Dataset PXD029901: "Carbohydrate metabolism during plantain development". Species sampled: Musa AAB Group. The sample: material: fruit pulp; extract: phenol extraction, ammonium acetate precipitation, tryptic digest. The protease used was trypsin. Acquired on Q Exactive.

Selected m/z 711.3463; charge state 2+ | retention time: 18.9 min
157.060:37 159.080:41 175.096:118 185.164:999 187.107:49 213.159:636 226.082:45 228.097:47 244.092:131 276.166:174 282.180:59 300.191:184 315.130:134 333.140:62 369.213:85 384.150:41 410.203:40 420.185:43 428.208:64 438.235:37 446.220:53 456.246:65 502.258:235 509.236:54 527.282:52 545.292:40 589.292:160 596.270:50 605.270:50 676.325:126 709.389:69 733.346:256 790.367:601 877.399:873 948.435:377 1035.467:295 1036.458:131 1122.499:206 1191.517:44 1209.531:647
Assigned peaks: 185.164 is a2; 187.107 is int VS; 213.159 is b2; 276.166 is y2; 282.180 is b3-H2O; 300.191 is b3; 333.140 is int SSSA; 369.213 is b4-H2O; 456.246 is b5-H2O; 502.258 is y4; 509.236 is y11-H2O++; 527.282 is b6-H2O; 545.292 is b6; 589.292 is y5; 596.270 is y13-H2O++; 605.270 is y13++; 676.325 is y6; 733.346 is y7; 790.367 is y8; 877.399 is y9; 948.435 is y10; 1035.467 is y11; 1122.499 is y12; 1191.517 is y13-H2O; 1209.531 is y13
Best match: LVSSSASGGSSPETR
Estimated probability: 99%
Other candidates: -
Modifications: none
Calculated monoisotopic mass: 1420.6794 Da
Precursor error: -1.0 ppm
Explained intensity: 86%
Bonds covered: 11 of 14
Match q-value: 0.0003
Order taken from the database: L1-V2, P12-E13, T14-R15